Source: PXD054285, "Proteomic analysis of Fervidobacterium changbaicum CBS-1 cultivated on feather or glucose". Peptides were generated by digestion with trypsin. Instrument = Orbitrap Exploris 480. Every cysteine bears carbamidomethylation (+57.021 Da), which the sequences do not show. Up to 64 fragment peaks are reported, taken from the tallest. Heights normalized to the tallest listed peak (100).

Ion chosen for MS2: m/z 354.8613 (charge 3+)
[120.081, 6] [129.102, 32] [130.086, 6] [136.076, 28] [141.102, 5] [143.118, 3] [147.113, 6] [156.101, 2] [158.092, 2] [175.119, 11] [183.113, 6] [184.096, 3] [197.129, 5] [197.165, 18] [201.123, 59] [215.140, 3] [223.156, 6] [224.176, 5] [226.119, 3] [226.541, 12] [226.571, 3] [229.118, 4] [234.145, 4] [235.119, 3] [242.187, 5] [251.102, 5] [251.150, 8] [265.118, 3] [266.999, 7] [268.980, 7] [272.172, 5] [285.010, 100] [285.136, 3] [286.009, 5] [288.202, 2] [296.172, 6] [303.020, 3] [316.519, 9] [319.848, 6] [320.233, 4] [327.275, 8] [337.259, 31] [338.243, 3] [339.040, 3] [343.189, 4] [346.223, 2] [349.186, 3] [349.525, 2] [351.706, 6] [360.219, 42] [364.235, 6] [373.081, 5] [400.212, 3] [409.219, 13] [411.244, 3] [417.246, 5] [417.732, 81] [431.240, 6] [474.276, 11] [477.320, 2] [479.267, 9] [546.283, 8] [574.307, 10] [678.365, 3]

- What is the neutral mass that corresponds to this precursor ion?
  It comes to 1061.562 Da, via (m/z − 1.00728) × 3.

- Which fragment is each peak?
  136.076 Imm-Y, 158.092 y1-NH3, 175.119 y1, 201.123 a2, 229.118 b2, 272.172 y2, 296.172 y4^2+, 316.519 y7^3+, 349.186 prec-NH3^3+, 351.706 y5-NH3^2+, 360.219 y5^2+, 409.219 y6-NH3^2+, 411.244 y3-NH3, 417.732 y6^2+, 474.276 y7^2+, 574.307 y4-NH3

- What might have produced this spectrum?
  DLDKYRPR [confident, 99%]